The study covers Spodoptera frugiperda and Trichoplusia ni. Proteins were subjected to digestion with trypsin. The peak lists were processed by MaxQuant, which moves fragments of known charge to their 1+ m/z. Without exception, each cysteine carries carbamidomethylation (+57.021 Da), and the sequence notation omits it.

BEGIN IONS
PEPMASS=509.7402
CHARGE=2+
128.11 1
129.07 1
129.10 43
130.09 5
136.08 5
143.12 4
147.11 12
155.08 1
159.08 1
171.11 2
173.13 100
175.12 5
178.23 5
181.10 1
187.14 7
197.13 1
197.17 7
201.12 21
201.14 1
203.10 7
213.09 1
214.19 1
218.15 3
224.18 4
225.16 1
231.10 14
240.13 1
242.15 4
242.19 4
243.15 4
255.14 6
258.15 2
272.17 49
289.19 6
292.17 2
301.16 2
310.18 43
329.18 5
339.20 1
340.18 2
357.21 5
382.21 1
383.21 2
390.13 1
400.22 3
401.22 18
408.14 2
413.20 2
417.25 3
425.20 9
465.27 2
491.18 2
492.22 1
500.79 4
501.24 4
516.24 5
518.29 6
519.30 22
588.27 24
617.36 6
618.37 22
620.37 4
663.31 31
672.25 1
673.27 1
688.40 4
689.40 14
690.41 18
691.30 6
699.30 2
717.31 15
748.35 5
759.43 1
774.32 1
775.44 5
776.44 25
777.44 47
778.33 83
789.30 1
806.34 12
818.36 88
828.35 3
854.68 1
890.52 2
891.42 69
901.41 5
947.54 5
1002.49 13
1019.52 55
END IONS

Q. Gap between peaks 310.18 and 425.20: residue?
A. The gap is 115.02, which matches aspartate (D), residue mass 115.03.

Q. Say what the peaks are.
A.
- 147.11: y1
- 310.18: y2
- 425.20: y3
- 588.27: y4
- 717.31: y5
- 818.36: y6
- 201.12: b2
- 129.10: y1-H2O
- 130.09: y1-NH3
- 292.17: y2-H2O
- 699.30: y5-H2O
- 413.20: b4-H2O
- 691.30: b6-H2O
- 173.13: a2
- 390.13: int EYD-H2O
- 408.14: int EYD
- 136.08: Imm-Y

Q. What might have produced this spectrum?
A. {"SLTEYDYK": "high"}

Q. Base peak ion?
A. What appears at m/z 173.13 is a2, namely the first 2 residues (SL), charge 1+, minus CO.

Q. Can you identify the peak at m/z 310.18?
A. m/z: 310.18 | Ion: y2 | Description: the last 2 residues (YK), charge 1+

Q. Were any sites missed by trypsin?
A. No, none.